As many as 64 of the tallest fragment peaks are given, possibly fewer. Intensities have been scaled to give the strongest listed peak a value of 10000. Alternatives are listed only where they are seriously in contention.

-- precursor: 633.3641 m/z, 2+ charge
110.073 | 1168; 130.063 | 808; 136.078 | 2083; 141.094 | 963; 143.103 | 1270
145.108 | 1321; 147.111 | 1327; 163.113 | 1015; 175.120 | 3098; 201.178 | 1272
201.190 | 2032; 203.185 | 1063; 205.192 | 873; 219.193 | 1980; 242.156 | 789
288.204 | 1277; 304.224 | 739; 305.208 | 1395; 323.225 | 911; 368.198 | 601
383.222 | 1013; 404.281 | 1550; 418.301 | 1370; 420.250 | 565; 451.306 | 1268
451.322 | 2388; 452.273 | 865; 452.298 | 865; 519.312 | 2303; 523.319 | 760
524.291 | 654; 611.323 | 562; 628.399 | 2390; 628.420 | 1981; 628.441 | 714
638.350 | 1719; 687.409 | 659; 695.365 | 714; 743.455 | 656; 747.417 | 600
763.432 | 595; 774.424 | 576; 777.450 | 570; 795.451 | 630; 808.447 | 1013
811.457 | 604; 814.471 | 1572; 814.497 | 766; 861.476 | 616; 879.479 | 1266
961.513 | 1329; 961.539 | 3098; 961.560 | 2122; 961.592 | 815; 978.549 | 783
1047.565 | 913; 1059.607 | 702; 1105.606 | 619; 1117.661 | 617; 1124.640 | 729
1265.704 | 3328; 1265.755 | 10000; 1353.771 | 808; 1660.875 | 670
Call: [iTRAQ8plex]-FADGLAVLR, probability 99%
Elemental formula: C51[13C]7H96N15[15N]O15; Calculated mass: 1264.7446 Da; Mass error: -24.5 ppm; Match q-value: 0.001; Observed mass: 1264.714 Da
Matched peaks:
| m/z | ion |
|---|---|
| 1265.755 | p |
| 175.120 | y(1) |
| 628.420 | y(6) |
| 638.350 | b(3) |
| 814.471 | y(8) |
| 288.204 | y(2) |
| 879.479 | b(6) |
| 808.447 | b(5) |
| 452.273 | b(1) |
| 978.549 | b(7) |
| 523.319 | b(2) |
| 695.365 | b(4) |
| 743.455 | y(7) |
| 861.476 | b(6)-H2O |

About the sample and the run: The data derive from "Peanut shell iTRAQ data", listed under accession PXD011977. The sample was taken from Arachis hypogaea. Recorded for this sample: run type: fraction series; material: shell; extract: high-pH reversed-phase peptide fraction; itraq channels: mixed treatment conditions. Digestion protease: trypsin. Measured on TripleTOF 5600.